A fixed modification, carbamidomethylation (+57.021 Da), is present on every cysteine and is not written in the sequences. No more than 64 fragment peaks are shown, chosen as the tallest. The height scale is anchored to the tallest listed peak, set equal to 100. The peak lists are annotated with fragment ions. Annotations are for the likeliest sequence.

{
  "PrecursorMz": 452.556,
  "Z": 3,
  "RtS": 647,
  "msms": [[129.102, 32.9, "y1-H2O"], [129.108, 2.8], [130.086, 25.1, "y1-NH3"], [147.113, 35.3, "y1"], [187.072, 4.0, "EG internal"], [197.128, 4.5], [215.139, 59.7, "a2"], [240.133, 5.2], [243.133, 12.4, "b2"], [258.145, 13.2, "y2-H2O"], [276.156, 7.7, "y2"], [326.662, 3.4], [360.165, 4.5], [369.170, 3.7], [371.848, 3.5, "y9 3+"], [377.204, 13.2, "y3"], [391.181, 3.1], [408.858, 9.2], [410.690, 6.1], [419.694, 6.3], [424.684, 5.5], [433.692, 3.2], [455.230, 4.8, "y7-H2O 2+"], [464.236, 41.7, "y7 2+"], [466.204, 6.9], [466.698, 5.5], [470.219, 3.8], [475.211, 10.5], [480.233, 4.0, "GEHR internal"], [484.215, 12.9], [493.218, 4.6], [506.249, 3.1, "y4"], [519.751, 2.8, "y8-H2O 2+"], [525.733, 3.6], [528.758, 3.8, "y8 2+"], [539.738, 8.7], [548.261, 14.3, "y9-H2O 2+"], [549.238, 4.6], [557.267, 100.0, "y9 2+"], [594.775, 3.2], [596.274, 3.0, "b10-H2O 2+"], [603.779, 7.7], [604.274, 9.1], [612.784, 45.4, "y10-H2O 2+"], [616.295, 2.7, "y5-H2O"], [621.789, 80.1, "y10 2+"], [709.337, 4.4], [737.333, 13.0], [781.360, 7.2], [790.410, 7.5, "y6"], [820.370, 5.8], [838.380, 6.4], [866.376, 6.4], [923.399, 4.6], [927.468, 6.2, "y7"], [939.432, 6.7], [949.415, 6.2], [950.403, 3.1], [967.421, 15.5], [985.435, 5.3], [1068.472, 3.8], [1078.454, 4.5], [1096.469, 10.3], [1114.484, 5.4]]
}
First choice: LEGEHRQETEK
Conf.: 99%
Next best: none close
Modified residues: none; Elemental formula: C55H90N18O22; Calculated monoisotopic mass: 1354.6477 Da; Matched intensity: 68%; Source protein: Rho-associated protein kinase let-502 (LOC113493196, A0A7E5VF05); Location: 747-757; Taxon: Trichoplusia ni; Observed mass: 1354.646 Da; Order taken from the database: R6-Q7

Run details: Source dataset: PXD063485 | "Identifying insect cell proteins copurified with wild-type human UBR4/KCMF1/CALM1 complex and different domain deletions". Organism: Trichoplusia ni. The sample: strain: High Five cells; material: purified recombinant human UBR4/KCMF1/CALM1 complex with copurified insect proteins; extract: HisTrap affinity and size-exclusion purification. The digestion used trypsin. Instrument: Orbitrap Exploris 480, HCD.